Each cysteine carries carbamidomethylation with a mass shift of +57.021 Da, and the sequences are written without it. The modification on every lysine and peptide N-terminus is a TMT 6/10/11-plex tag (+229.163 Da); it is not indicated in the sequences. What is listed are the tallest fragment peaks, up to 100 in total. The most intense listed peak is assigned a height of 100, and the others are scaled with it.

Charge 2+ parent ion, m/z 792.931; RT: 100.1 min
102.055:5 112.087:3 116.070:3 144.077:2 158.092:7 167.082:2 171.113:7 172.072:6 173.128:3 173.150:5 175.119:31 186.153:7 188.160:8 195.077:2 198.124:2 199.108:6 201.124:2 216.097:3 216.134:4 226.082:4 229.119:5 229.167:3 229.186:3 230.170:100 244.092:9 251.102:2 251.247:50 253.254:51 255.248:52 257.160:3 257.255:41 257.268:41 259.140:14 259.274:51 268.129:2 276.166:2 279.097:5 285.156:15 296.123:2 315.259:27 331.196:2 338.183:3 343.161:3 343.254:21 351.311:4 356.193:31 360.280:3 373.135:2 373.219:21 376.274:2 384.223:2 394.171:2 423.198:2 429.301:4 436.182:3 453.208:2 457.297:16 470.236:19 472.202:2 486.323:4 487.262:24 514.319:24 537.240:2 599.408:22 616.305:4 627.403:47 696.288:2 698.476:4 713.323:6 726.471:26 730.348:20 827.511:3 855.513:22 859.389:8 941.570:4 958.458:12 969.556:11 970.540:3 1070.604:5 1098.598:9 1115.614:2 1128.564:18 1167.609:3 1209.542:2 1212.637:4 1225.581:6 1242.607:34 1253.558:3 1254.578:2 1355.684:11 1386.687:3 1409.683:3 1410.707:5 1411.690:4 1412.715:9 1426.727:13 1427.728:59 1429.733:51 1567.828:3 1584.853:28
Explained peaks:
102.055  imm E
112.087  imm R-NH3
158.092  y1-NH3
175.119  y1
230.170  tag ion
259.140  y2-NH3
276.166  y2
285.156  internal-NGL
315.259  a1
343.161  internal-VEN
343.254  b1
356.193  y3-NH3
373.135  internal-ENE
373.219  y3
384.223  internal-NGLV
429.301  a2
457.297  b2
470.236  y4-NH3
472.202  internal-VENE
486.323  a3
487.262  y4
514.319  b3
599.408  a4
616.305  y5
627.403  b4
698.476  a5
713.323  y6-NH3
726.471  b5
730.348  y6
855.513  b6
859.389  y7
958.458  y8
969.556  b7
1070.604  a8
1098.598  b8
1128.564  y10
1212.637  b9
1225.581  y11-NH3
1242.607  y11
1584.853  prec
Sequence: LNGLVENENPTR, secure
Chemical formula: C64[13C]4H114N19[15N]O23; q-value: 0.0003; Protein: Vitellogenin (MGAL_10B083961, A0A8B6F3S5); Measured neutral mass: 1583.847 Da

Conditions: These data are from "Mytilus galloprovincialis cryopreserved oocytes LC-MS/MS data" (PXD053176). This one is from Mytilus galloprovincialis. The sample: material: oocytes; multiplexed conditions: seawater control, DMSO 1.5 M, ethylene glycol 1.5 M, each cryoprotectant with flash freezing or monitored slow freezing; fraction: 3. Protease used: trypsin. Spectra were acquired on LTQ Orbitrap Elite.